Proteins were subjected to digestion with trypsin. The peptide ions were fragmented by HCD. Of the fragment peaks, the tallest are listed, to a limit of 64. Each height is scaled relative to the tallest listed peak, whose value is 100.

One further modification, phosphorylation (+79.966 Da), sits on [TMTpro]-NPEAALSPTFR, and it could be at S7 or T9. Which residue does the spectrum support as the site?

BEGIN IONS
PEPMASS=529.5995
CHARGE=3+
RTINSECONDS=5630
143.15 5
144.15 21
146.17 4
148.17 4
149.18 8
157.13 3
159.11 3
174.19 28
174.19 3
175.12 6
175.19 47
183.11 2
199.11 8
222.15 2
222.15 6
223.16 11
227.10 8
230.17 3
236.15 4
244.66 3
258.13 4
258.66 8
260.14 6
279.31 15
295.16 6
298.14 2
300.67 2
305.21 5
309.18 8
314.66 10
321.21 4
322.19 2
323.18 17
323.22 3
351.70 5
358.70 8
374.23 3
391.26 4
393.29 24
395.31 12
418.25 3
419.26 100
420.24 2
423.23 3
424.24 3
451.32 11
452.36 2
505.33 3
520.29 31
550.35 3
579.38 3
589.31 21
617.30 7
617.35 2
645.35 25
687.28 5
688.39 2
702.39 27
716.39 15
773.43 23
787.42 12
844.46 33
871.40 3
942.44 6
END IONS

Site assignment: S7 ([TMTpro]-NPEAALS[Phospho]PTFR). y3+ at 423.23 and y4+ at 520.29 can be matched with the modification on S7, but not with it on T9.

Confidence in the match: 0.99
Peak annotations:
m/z 419.26: b1+
m/z 844.46: y8-H3PO4+
m/z 520.29: y4+
m/z 702.39: y6-H3PO4+
m/z 645.35: b3+
m/z 773.43: y7-H3PO4+
m/z 589.31: y5-H3PO4+
m/z 716.39: b4+
m/z 787.42: b5+
m/z 199.11: PT internal
m/z 227.10: PE internal
m/z 942.44: y8+
m/z 295.16: y5-H3PO4++
m/z 175.12: y1+
m/z 687.28: y5+
m/z 351.70: y6-H3PO4++
m/z 305.21: tag ion
m/z 391.26: a1+
m/z 423.23: y3+
m/z 871.40: y7+
m/z 617.35: a3+
m/z 298.14: PEA internal
m/z 688.39: a4+
m/z 322.19: y2+